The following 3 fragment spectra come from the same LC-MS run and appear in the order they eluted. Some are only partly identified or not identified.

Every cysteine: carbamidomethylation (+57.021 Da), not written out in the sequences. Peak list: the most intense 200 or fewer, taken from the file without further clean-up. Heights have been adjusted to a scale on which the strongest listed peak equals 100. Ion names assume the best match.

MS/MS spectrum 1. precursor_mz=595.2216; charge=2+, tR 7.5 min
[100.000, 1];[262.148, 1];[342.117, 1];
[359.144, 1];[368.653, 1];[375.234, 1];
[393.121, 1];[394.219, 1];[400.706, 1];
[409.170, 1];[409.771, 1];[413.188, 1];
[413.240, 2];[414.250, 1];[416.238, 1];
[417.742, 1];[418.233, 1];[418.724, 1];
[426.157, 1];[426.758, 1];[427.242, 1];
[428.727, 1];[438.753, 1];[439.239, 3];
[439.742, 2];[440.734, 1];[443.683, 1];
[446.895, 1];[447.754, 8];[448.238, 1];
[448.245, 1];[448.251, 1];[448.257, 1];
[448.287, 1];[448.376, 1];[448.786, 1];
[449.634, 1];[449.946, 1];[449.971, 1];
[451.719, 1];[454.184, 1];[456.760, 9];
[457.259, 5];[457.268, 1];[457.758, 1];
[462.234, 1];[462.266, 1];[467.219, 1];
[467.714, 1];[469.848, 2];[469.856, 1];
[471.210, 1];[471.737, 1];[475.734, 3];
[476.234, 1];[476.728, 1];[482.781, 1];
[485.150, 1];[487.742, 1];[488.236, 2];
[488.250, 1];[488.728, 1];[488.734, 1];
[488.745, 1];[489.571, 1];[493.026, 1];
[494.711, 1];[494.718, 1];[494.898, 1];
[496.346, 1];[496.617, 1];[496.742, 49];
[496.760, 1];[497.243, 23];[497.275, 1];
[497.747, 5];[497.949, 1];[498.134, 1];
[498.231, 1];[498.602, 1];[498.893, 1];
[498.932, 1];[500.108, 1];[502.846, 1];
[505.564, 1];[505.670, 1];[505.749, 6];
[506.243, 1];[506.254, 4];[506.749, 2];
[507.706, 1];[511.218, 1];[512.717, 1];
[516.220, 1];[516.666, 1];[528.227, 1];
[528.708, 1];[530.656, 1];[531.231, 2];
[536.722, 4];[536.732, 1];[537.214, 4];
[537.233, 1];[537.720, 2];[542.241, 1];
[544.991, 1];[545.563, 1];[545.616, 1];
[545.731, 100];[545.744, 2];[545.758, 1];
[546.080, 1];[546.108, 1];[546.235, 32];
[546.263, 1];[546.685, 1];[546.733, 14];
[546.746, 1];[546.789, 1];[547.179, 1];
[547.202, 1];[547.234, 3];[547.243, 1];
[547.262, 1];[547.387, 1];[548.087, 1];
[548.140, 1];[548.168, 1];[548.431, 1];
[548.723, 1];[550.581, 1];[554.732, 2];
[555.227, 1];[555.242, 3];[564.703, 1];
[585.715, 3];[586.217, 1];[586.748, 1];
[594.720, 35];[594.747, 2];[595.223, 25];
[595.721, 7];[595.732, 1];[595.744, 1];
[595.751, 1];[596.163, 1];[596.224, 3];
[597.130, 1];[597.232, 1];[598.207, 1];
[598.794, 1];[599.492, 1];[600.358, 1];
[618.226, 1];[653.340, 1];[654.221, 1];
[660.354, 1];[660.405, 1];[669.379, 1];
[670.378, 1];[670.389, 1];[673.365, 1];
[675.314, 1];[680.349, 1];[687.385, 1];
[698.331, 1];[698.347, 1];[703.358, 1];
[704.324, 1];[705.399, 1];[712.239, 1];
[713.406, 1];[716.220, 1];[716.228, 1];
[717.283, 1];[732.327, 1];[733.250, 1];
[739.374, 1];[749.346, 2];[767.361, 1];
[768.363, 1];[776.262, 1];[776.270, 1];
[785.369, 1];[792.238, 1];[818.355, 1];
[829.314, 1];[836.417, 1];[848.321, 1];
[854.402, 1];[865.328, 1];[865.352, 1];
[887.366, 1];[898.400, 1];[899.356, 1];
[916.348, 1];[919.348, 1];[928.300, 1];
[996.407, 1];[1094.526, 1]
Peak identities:
m/z 342.117: y2+
m/z 555.242: y4+
m/z 749.346: y6+
m/z 848.321: b8+
m/z 457.268: y4-H3PO4+
m/z 732.327: y6-NH3+
m/z 818.355: y7-H2O+
m/z 488.728: y9-H3PO4++
m/z 528.708: y9-H2O++
m/z 537.233: b6-H3PO4+
m/z 595.223: p++
m/z 595.721: p++ M+1
Candidate: DS(ph)ASPPGRS(ph)R
How sure: moderate, 70%
Other possibilities: DSAS(ph)PPGRS(ph)R (very weak, 15%)
Too few site-determining ions to place the modification firmly.

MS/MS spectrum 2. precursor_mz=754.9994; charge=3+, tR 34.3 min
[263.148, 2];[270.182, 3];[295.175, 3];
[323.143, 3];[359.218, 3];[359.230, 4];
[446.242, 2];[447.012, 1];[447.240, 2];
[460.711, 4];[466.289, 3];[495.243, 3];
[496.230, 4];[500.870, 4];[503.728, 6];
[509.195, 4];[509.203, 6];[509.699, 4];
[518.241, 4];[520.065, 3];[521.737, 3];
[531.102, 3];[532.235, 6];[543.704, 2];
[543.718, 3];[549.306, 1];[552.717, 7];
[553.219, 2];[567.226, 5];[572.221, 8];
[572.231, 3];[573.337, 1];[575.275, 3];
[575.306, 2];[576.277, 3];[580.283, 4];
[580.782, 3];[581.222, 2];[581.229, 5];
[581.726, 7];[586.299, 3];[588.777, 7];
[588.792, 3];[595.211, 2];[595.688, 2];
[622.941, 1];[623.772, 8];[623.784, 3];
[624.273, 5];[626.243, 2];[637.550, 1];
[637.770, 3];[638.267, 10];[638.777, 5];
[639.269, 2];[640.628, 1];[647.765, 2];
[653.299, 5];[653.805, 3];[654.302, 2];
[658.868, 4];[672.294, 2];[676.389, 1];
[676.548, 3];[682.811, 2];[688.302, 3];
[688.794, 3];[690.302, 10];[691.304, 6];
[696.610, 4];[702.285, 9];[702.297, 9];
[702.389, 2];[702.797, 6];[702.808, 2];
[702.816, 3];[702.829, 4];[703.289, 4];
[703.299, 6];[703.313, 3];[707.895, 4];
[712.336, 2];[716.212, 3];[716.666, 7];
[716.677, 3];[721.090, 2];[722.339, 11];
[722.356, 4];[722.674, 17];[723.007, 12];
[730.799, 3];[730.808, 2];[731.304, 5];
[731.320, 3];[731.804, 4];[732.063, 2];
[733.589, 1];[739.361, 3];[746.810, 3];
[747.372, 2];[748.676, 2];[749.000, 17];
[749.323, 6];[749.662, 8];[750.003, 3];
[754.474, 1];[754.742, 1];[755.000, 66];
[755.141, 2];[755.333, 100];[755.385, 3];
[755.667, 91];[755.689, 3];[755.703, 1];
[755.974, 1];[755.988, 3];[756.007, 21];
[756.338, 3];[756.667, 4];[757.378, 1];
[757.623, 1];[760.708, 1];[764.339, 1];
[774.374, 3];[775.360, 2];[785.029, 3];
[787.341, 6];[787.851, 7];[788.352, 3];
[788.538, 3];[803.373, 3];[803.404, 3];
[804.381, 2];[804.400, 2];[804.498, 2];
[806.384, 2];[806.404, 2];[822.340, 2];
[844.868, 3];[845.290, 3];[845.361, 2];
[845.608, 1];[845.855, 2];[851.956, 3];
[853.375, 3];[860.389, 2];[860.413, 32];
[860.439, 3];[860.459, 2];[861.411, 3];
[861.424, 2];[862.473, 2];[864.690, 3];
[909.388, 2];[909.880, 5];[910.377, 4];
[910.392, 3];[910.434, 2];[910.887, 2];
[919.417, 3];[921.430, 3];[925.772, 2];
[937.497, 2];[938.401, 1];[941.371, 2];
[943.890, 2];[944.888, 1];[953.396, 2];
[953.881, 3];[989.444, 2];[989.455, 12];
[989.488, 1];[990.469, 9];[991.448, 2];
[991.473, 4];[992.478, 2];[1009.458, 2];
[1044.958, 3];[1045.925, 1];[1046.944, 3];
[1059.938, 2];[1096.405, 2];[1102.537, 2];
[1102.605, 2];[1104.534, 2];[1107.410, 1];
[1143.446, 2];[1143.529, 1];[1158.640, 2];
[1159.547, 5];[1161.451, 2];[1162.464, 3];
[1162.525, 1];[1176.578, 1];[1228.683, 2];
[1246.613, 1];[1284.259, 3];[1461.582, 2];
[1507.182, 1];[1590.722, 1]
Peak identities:
m/z 446.242: y4+
m/z 575.275: y5+
m/z 690.302: y6+
m/z 803.404: y7+
m/z 860.413: y8+
m/z 989.455: y9+
m/z 1102.537: y10+
m/z 1159.547: y11+
m/z 580.283: y11++
m/z 1246.613: y12+
m/z 953.881: y16++
m/z 774.374: b6+
m/z 509.203: b7++
m/z 552.717: b8++
m/z 1161.451: b9+
m/z 581.229: b9++
m/z 637.770: b10++
m/z 702.297: b11++
m/z 730.799: b12++
m/z 787.341: b13++
m/z 844.868: b14++
m/z 909.388: b15++
m/z 1044.958: b18++
m/z 672.294: y6-H2O+
m/z 676.389: b6-H3PO4+
m/z 919.417: b7-H3PO4+
m/z 503.728: b8-H3PO4++
m/z 543.718: b8-H2O++
m/z 1143.446: b9-H2O+
m/z 532.235: b9-H3PO4++
m/z 572.221: b9-H2O++
m/z 1176.578: b10-H3PO4+
m/z 588.777: b10-H3PO4++
m/z 653.299: b11-H3PO4++
m/z 1590.722: b14-H3PO4+
m/z 860.389: b15-H3PO4++
m/z 943.890: b16-H2O++
m/z 722.339: p-H3PO4+++
m/z 749.000: p-H2O+++
m/z 749.323: p-NH3+++
m/z 755.000: p+++
m/z 553.219: b8++ M+1
m/z 580.782: y11++ M+1
m/z 653.805: b11-H3PO4++ M+1
m/z 654.302: b11-H3PO4++ M+2
m/z 691.304: y6+ M+1
m/z 702.797: b11++ M+1
m/z 722.674: p-H3PO4+++ M+1
m/z 723.007: p-H3PO4+++ M+2
m/z 731.304: b12++ M+1
m/z 731.804: b12++ M+2
m/z 749.662: p-NH3+++ M+1
m/z 750.003: p-NH3+++ M+2
m/z 755.333: p+++ M+1
m/z 755.667: p+++ M+2
m/z 804.400: y7+ M+1
m/z 861.411: y8+ M+1
Candidate: RISHS(ph)LY(ph)SGIEGLDESPSR
How sure: weak, 40%
Other possibilities: RIS(ph)HSLY(ph)SGIEGLDESPSR (weak, 40%); RIS(ph)HS(ph)LYSGIEGLDESPSR (very weak, 10%)
Too few site-determining ions to place the modification firmly.

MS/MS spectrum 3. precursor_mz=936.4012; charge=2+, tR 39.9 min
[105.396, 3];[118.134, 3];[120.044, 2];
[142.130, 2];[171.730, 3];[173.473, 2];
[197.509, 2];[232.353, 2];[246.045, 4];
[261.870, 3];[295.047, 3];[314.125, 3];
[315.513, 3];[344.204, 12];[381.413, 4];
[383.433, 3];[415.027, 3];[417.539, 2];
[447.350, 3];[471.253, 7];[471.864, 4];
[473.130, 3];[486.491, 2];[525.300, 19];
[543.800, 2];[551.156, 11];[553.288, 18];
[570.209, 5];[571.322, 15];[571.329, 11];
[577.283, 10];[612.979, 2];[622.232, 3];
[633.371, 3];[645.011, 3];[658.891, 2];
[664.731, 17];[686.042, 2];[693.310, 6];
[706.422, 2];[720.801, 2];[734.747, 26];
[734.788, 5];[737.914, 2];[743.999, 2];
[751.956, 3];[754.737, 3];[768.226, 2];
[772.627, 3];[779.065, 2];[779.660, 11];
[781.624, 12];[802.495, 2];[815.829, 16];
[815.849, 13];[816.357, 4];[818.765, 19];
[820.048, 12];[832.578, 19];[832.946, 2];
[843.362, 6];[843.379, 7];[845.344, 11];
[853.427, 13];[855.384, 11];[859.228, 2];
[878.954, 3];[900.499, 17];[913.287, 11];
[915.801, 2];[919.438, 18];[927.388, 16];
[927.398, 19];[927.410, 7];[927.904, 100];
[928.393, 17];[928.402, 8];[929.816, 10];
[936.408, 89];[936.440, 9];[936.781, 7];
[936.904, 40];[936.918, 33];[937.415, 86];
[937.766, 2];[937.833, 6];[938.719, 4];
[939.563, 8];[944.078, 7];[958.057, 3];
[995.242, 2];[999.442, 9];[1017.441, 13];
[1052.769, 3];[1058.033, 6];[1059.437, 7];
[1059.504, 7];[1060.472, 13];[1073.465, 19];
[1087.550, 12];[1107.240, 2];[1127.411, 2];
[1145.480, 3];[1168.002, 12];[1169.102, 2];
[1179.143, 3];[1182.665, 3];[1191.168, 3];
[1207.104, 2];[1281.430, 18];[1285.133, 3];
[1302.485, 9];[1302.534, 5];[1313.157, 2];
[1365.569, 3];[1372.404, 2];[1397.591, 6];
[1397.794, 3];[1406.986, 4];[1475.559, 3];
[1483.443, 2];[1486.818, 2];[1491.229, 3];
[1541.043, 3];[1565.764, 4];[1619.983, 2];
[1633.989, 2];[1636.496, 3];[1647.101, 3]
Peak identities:
m/z 577.283: y4+
m/z 855.384: y6+
m/z 1059.437: y8+
m/z 1302.485: y9+
m/z 815.829: y12++
m/z 471.253: b4+
m/z 1017.441: b8+
m/z 553.288: b5-NH3+
m/z 999.442: b8-H2O+
m/z 927.398: p-H2O++
m/z 927.904: p-NH3++
m/z 936.408: p++
m/z 928.402: p-NH3++ M+1
m/z 936.904: p++ M+1
Candidate: QITQVY(ph)GFYDECLR
How sure: strong, 90%
Other possibilities: -

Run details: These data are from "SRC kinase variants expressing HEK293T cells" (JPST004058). This sample is of Homo sapiens origin. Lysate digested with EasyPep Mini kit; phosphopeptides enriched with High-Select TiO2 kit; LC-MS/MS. The sample: strain: HEK293T; material: cell lysate; extract: TiO2 phosphopeptide enrichment. Enzymatic digestion was performed using trypsin.